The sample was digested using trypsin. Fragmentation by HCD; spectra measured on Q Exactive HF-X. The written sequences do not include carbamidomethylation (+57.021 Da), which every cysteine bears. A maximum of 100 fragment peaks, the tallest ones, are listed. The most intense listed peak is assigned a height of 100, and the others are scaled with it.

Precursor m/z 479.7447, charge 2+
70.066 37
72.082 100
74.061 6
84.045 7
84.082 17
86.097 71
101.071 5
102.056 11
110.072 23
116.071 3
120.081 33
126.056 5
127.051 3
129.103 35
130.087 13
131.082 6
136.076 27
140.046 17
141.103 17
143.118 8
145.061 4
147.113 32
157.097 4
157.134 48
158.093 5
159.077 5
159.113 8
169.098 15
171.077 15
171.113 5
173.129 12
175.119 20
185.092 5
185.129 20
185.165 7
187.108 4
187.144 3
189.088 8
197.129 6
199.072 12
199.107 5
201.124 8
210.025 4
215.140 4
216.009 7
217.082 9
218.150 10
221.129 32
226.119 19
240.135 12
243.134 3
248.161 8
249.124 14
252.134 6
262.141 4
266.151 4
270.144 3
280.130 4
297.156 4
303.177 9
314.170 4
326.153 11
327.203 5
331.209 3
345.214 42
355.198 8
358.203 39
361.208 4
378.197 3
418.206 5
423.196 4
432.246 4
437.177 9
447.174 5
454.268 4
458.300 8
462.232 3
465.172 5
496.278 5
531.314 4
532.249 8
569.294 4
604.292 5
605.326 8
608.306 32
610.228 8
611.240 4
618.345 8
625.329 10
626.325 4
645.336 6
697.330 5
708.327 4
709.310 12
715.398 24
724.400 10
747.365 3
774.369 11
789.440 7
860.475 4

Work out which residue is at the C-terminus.
K, lysine.

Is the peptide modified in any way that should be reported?
Nope.

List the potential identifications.
* GLSPAEAADK (probable, 90%)

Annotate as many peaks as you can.
147.11 = y1; 262.14 = y2; 604.29 = y6; 171.11 = b2; 355.20 = b4; 626.33 = b7; 129.10 = y1-H2O; 130.09 = y1-NH3; 240.14 = b3-H2O; 608.31 = b7-H2O; 143.12 = a2; 327.20 = a4; 70.07 = P immonium; 84.05 = E-H2O immonium; 84.08 = K-NH3 immonium; 86.10 = L/I immonium; 102.06 = E immonium
Probable second peptide in the scan: GSVPSVAVDK, 2+, precursor 479.76. Ions: 145.06 = b2; 361.21 = y3; 432.25 = y4; 531.31 = y5; 618.35 = y6; 715.40 = y7